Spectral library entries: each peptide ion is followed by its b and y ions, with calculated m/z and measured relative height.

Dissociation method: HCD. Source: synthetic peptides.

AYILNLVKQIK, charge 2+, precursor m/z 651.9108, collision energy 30
842.546=100 (y7)
955.630=99 (y8)
235.108=84 (b2)
348.192=78 (b3)
147.113=32 (y1)
1068.714=32 (y9)
461.276=26 (b4)
260.197=20 (y2)
534.861=14 (y9^2)
388.255=13 (y3)
421.777=7 (y7^2)
478.319=5 (y8^2)

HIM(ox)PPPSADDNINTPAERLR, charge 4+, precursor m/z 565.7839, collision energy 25
786.392=100 (y14^2)
834.919=98 (y15^2)
707.358=96 (y12^2)
478.767=84 (y8^2)
398.186=67 (b3)
742.876=61 (y13^2)
495.238=51 (b4)
296.649=49 (b5^2)
649.844=47 (y11^2)
592.331=41 (y10^2)
535.309=31 (y9^2)
708.357=29 (y19^3)
589.299=16 (y16^3)
621.650=14 (y17^3)
251.150=12 (b2)
371.222=10 (y6^2)
776.376=10 (b7)
388.692=8 (b7^2)
556.948=8 (y15^3)
592.291=8 (b5)
199.596=6 (b3^2)
345.176=6 (b6^2)
596.259=6 (b11^2)
883.445=6 (y16^2)
421.746=4 (y7^2)
1191.510=4 (b11)

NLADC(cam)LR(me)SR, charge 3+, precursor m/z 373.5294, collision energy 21
446.227=100 (y7^2)
410.708=18 (y6^2)
502.769=11 (y8^2)
353.195=10 (y5^2)
216.638=4 (y3^2)
228.134=4 (b2)
273.180=3 (y4^2)

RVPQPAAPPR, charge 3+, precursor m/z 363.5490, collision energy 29
481.288=100 (b4)
440.262=68 (y4)
256.177=50 (b2)
369.224=48 (y3)
608.352=47 (y6)
511.299=36 (y5)
175.119=29 (y1)
241.148=15 (b4^2)
272.172=14 (y2)
304.679=11 (y6^2)
177.118=10 (b3^2)
185.116=6 (y3^2)
649.378=5 (b6)
289.674=3 (b5^2)
353.230=3 (b3)

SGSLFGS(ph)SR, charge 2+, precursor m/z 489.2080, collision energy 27
633.239=100 (y5)
232.093=55 (b3)
486.171=30 (y4)
145.061=17 (b2)
746.323=17 (y6)
262.151=16 (y2)
345.177=11 (b4)
317.123=10 (y5^2)
373.665=10 (y6^2)
175.119=8 (y1)
833.355=7 (y7)
429.149=4 (y3)
492.245=4 (b5)
417.181=3 (y7^2)
890.377=3 (y8)

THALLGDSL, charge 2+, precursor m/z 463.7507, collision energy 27
132.102=100 (y1)
708.367=98 (b7)
423.235=96 (b4)
219.134=89 (y2)
536.319=86 (b5)
310.151=75 (b3)
795.400=72 (b8)
239.114=54 (b2)
593.341=38 (b6)
398.203=11 (b8^2)
354.687=4 (b7^2)
504.266=4 (y5)
110.071=3 (immonium H)
334.161=3 (y3)
297.174=2 (b6^2)
391.182=1 (y4)

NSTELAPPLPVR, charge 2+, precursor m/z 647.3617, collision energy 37
678.430=100 (y6)
749.467=32 (y7)
862.551=20 (y8)
991.594=11 (y9)
202.082=10 (b2)
339.719=8 (y6^2)
371.240=8 (y3)
581.377=8 (y5)
1092.641=6 (y10)
175.119=4 (y1)
432.173=4 (b4)
303.130=1 (b3)
484.324=1 (y4)
545.257=1 (b5)

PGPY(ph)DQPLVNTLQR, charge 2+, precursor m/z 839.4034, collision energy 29
940.557=100 (y8)
610.191=69 (b5)
762.366=65 (y12^2)
1068.616=62 (y9)
631.352=39 (y5)
738.249=32 (b6)
790.877=20 (y13^2)
730.421=19 (y6)
1047.455=16 (b9)
495.164=14 (b4)
517.309=11 (y4)
948.386=11 (b8)
175.119=10 (y1)
1183.643=9 (y10)
303.178=8 (y2)
843.505=7 (y7)
1161.498=5 (b10)
416.262=4 (y3)
155.081=3 (b2)
1426.673=3 (y11)
1503.688=3 (b13)
835.302=1 (b7)